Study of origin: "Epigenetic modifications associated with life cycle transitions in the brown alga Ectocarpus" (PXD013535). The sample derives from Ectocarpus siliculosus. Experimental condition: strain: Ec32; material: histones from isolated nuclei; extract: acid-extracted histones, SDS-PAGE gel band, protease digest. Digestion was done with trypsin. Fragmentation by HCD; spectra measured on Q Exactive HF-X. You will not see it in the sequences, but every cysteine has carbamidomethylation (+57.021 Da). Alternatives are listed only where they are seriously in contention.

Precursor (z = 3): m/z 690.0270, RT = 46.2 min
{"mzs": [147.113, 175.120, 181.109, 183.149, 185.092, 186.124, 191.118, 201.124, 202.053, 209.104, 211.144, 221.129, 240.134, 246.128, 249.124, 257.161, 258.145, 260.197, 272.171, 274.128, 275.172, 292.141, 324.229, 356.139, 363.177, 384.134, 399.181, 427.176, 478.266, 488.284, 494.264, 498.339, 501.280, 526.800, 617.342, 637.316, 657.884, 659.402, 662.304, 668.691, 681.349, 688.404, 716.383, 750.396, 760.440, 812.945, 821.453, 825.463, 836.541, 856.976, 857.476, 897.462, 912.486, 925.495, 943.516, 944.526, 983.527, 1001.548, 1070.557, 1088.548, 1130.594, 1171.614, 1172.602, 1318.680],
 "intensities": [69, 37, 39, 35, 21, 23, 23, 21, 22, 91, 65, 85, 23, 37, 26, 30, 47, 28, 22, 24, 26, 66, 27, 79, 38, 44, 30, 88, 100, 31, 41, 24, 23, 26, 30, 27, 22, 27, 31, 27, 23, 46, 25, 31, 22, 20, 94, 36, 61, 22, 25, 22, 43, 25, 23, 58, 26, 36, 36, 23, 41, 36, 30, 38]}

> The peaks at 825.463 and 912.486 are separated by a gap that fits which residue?
The gap is 87.023, which matches serine (S), residue mass 87.032.

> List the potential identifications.
AM(ox)HAPLIFTSASHSINVQK
Reliability: confident, 99%

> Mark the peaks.
821.453 y15++; 427.176 b4+; 356.139 b3+; 147.113 y1+; 292.141 b3-CH4SO+; 258.145 y2-NH3+; 688.404 y6+; 912.486 y8+; 363.177 b4-CH4SO+; 1318.680 y12+; 1070.557 y10+; 825.463 y7+; 1171.614 y11+; 750.396 b7+; 488.284 y4+; 399.181 a4+; 257.161 y2-H2O+; 637.316 b6+; 668.691 precursor-CH4SO+++; 324.229 internal PLI; 275.172 y2+; 983.527 y9+; 857.476 y16++ isotope; 925.495 y17++; 716.383 y13++; 897.462 b8+; 856.976 y16++; 812.945 y15-NH3++

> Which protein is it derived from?
SPG1, Ras superfamily GTPase (SPG1, D7G5G8), residues 153 to 171.

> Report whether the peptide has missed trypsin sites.
Missed cleavages: none.